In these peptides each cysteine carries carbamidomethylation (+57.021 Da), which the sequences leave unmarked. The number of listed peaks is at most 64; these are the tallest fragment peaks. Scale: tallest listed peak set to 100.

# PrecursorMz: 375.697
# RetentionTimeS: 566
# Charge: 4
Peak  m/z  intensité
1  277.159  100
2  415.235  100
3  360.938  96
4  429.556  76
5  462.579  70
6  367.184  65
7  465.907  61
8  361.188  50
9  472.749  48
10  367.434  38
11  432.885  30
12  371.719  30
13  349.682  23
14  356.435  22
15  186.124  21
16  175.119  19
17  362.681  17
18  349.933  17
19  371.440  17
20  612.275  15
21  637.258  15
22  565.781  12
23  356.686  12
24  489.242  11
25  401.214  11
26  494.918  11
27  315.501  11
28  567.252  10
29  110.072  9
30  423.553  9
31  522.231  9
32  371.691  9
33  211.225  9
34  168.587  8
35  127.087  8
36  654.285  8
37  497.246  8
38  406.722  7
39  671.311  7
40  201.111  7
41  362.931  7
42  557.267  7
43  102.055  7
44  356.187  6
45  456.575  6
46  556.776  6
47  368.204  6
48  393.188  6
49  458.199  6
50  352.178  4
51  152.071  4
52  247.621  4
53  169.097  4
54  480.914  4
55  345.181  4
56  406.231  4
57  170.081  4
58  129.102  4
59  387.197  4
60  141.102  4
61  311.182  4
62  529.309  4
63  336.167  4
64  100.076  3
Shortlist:
#1 NVRGEDSGRKPER	0.99
Explained intensity: 48% | Bond coverage: 9 of 12 | Organism: Homo sapiens | Order taken from the database: G4-E5, G8-R9, P11-E12
Peak identities: 277.159 y7³⁺ | 415.235 y7²⁺ | 429.556 y11³⁺ | 462.579 y12³⁺ | 472.749 y8²⁺ | 371.719 y6²⁺ | 186.124 a2 | 175.119 y1 | 371.440 parent-NH3⁴⁺ | 565.781 y10²⁺ | 401.214 y3 | 315.501 y8³⁺ | 371.691 parent-NH3⁴⁺+i | 654.285 b6-NH3 | 406.722 y7-NH3²⁺ | 671.311 b6 | 201.111 y3²⁺ | 557.267 y10-NH3²⁺ | 102.055 immonium E | 556.776 y10-H2O²⁺ | 458.199 int RGED | 406.231 y7-H2O²⁺ | 529.309 y4

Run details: Sample: Homo sapiens. Recorded for this sample: strain: U2OS; material: cells; method: Q Exactive HF; fraction: F1. The digestion used trypsin. These are HCD spectra.